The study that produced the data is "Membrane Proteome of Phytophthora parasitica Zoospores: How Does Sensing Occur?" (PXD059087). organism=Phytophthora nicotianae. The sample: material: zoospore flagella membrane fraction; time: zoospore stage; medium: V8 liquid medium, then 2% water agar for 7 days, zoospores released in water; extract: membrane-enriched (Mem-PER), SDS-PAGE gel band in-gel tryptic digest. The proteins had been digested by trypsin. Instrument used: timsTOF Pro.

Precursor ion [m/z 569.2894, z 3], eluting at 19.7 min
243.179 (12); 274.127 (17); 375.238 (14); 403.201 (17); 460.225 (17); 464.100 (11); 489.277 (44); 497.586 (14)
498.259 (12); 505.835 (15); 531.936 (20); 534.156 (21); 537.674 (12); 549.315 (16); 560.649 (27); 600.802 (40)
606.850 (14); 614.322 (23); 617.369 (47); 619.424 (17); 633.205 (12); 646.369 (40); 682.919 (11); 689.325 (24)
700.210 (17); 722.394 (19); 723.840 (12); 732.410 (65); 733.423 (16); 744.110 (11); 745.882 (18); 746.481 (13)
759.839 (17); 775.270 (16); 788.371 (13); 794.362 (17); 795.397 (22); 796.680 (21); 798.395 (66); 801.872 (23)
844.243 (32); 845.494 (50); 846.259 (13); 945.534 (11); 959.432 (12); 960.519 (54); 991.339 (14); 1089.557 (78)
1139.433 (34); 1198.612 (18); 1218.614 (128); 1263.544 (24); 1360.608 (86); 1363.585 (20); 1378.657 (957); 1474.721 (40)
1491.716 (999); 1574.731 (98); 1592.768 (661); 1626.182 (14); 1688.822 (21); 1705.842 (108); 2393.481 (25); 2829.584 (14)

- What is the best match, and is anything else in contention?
  ITLC[Carbamidomethyl]EQ[Deamidated]DLDKNTVR
Confidence: very likely, 95%

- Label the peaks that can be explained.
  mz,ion
375.238,y3
489.277,y4
534.156,int. C[Carbamidomethyl]EQ[Deamidated]D
600.802,y10-H2O++
617.369,y5
732.410,y6
788.371,y13-NH3++
845.494,y7
960.519,y8
1089.557,y9
1218.614,y10
1360.608,y11-H2O
1378.657,y11
1474.721,y12-NH3
1491.716,y12
1574.731,y13-H2O
1592.768,y13

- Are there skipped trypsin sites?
  1 left uncut: after K10.

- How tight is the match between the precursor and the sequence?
  Using the theoretical m/z of 569.2857, one obtains an error of +6.5 ppm.

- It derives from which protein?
  Uncharacterized protein (L914_16212, W2MLH1), residues 114 to 127 (not unique: other genes encoding it, 3).

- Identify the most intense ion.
  Ion: y12. m/z: 1491.716. Corresponds to the last 12 residues (LCEQDLDKNTVR), charge 1+.